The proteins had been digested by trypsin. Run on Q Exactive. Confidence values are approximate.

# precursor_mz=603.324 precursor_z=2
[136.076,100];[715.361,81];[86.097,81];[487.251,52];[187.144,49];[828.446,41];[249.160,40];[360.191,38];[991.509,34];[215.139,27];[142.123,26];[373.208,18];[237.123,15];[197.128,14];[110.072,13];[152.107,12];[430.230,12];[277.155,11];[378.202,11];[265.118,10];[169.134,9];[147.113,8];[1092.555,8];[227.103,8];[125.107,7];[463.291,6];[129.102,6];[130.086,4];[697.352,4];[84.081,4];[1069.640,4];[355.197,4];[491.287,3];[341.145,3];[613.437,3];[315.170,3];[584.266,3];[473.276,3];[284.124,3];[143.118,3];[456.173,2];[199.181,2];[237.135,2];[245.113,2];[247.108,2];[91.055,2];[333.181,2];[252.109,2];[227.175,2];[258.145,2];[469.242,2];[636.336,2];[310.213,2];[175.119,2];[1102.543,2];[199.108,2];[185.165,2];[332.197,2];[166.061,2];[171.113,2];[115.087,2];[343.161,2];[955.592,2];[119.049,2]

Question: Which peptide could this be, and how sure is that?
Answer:
1. LTYILDGGPEK (confidence 99%)

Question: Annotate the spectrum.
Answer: 147.113 y1+; 373.208 y3+; 430.230 y4+; 487.251 y5+; 715.361 y7+; 828.446 y8+; 991.509 y9+; 1092.555 y10+; 215.139 b2+; 378.202 b3+; 491.287 b4+; 129.102 y1-H2O+; 130.086 y1-NH3+; 258.145 y2-H2O+; 355.197 y3-H2O+; 469.242 y5-H2O+; 584.266 y6-H2O+; 697.352 y7-H2O+; 197.128 b2-H2O+; 360.191 b3-H2O+; 473.276 b4-H2O+; 187.144 a2+; 463.291 a4+; 199.108 int. PE-CO; 199.181 int. IL-CO; 227.103 int. PE; 227.175 int. IL; 237.123 int. TY-CO; 247.108 int. TY-H2O; 249.160 int. YI-CO; 265.118 int. TY; 277.155 int. YI; 284.124 int. GPE; 341.145 int. GGPE; 343.161 int. LDGG; 84.081 K-NH3 immonium; 86.097 L/I immonium; 136.076 Y immonium

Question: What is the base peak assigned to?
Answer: m/z 136.076 corresponds to Y immonium, i.e. the immonium ion of tyrosine.

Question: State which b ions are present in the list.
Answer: b2, b3 and b4.

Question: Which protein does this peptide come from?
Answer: Acyl-coenzyme A oxidase (acox1, A0A8C4HZJ5), residues 25 to 35.

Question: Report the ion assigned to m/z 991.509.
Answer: The m/z 991.509 peak is y9+, meaning the last 9 residues (YILDGGPEK), charge 1+.